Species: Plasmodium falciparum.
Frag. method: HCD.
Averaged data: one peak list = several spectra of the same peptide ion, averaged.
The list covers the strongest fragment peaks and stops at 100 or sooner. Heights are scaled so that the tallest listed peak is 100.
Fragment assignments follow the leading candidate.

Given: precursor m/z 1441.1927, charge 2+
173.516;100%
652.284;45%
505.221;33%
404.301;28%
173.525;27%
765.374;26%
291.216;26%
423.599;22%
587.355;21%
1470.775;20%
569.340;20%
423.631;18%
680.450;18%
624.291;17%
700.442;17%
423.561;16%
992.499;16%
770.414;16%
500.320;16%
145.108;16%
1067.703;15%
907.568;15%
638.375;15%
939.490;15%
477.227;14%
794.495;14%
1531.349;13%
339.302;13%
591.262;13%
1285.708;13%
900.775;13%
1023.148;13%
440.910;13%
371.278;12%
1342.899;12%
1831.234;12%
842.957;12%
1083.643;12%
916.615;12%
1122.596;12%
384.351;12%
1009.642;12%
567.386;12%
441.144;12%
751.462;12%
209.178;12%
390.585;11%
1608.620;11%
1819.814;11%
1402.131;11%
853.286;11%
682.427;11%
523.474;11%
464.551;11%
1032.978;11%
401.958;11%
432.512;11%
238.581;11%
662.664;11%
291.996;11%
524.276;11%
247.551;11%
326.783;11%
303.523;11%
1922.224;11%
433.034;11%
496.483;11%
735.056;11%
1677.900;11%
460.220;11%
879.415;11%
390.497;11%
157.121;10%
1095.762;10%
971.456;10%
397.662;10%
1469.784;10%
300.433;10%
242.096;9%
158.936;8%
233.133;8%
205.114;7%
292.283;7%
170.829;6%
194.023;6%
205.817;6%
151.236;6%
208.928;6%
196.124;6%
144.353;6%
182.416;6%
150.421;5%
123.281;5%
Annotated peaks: 291.216 [y1]; 404.301 [y2]; 680.450 [y4]; 794.495 [y5]; 907.568 [y6]; 505.221 [b3]; 652.284 [b4]; 765.374 [b5]; 879.415 [b6]; 992.499 [b7]; 477.227 [a3]; 624.291 [a4]; 145.108 [intact tag]
Proposed sequence: (itraq4)-AC(cam)EFLNLC(cam)NMNNMSMLNYLLK(itraq4) (99%)
Monoisotopic mass: 2880.3708 Da | Intensity explained: 21% | Stretches of unproven order: A1-E3, C8-M15, Y18-L19